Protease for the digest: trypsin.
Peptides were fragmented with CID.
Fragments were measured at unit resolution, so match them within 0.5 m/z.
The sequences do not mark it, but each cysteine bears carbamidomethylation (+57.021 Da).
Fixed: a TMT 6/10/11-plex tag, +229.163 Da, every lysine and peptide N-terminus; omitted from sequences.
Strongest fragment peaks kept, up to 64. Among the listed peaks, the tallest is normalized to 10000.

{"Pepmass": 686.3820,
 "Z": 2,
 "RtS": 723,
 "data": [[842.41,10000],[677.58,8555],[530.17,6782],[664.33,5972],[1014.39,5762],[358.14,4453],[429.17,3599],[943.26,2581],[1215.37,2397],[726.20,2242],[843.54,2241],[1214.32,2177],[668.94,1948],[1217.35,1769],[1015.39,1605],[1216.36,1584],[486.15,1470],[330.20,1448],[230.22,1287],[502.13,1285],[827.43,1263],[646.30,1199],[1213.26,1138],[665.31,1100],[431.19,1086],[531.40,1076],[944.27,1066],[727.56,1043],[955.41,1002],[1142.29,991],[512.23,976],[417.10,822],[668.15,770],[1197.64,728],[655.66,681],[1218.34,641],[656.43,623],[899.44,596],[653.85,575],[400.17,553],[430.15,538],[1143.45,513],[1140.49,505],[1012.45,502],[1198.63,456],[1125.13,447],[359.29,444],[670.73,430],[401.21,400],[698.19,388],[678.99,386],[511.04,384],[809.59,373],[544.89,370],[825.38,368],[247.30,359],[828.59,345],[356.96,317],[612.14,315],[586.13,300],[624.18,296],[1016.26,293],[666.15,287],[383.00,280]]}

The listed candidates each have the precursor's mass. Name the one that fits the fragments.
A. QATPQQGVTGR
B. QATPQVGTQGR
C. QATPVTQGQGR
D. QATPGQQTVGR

It's C: QATPVTQGQGR.

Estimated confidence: very strong
Ions assigned:
  842.41 y8
  677.58 prec-H2O^2+
  530.17 b3
  1014.39 y10
  358.14 b1
  429.17 b2
  943.26 y9
  726.20 b5
  843.54 y8 iso1
  1015.39 y10 iso1
  330.20 a1
  502.13 a3
  827.43 b6
  646.30 y6
  944.27 y9 iso1
  955.41 b7
  512.23 b3-H2O
  417.10 y4
  1197.64 b10
  400.17 y4-NH3
  430.15 b2 iso1
  1140.49 b9
  1012.45 b8
  1198.63 b10 iso1
  359.29 b1 iso1
  825.38 y8-NH3
  828.59 b6 iso1